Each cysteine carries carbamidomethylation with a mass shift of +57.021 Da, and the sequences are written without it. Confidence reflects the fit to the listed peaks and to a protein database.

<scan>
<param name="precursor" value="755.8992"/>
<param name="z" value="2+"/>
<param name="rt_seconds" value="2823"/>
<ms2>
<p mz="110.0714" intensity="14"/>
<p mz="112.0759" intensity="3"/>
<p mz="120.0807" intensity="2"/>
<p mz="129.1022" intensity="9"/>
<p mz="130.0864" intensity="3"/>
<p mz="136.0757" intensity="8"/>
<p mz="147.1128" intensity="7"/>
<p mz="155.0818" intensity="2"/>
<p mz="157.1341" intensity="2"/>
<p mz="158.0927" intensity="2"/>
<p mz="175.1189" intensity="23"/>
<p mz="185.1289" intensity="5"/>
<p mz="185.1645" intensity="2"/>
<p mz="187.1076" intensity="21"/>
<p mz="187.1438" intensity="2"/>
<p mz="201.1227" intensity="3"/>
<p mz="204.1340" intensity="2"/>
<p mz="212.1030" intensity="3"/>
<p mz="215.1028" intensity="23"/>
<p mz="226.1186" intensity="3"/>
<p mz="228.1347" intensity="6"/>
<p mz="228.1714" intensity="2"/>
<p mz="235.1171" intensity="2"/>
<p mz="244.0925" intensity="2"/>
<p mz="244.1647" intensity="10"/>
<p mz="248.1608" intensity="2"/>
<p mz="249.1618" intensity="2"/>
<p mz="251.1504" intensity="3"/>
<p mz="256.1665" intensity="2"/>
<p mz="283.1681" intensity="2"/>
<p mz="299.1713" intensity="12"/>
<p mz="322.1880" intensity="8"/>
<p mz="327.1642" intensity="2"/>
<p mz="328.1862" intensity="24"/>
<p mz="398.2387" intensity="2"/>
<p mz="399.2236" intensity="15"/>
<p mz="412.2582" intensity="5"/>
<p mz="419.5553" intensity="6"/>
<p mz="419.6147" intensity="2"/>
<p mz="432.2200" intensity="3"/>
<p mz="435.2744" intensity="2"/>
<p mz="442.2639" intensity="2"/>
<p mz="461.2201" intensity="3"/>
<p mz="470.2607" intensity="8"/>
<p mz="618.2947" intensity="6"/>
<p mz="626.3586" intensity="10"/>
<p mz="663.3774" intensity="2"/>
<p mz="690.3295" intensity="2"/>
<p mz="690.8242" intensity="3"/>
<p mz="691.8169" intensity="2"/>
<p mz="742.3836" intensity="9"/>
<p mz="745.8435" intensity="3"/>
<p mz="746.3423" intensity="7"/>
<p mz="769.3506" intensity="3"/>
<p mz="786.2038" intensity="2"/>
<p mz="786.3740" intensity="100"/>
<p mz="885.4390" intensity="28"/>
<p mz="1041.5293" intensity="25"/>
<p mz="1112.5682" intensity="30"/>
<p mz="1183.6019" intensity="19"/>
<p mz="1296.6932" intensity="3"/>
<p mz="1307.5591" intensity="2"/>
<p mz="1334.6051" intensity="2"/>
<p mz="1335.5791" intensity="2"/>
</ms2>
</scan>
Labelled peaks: 175.1189 (y1 +R), 432.2200 (y3 +QE), 786.3740 (y6 +PQE), 885.4390 (y7 +V), 1041.5293 (y8 +K[Formyl]), 1112.5682 (y9 +A), 1183.6019 (y10 +A), 1296.6932 (y11 +L), 215.1028 (b2 +DV), 328.1862 (b3 +L), 399.2236 (b4 +A), 470.2607 (b5 +A), 158.0927 (y1-NH3), 769.3506 (y6-NH3), 187.1076 (a2), 442.2639 (a5), 157.1341 (internal LA-CO), 185.1289 (internal LA), 226.1186 (internal PQ), 228.1347 (internal AK[Formyl]), 228.1714 (internal K[Formyl]V-CO), 256.1665 (internal K[Formyl]V), 299.1713 (internal AAK[Formyl]), 398.2387 (internal AAK[Formyl]V), 412.2582 (internal LAAK[Formyl])
Sequences that fit: {"DVLAAK[Formyl]VPQEQER": "highly likely"}
Chemical formula: C64H107N19O23
Monoisotopic mass: 1509.7787 Da
Mass error: +3.4 ppm
Intensity explained: 70%
Backbone bonds with an ion: 8 of 12
Measured neutral mass: 1509.784 Da
Stretches of unproven order: D1-V2, P8-E10, Q11-E12

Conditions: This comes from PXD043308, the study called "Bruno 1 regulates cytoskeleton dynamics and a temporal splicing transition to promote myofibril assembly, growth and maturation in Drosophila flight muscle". Origin (species): Drosophila melanogaster. Conditions of this sample: material: flight muscle. The proteins were cleaved with trypsin. MS instrument: Q Exactive HF | fragmentation: HCD.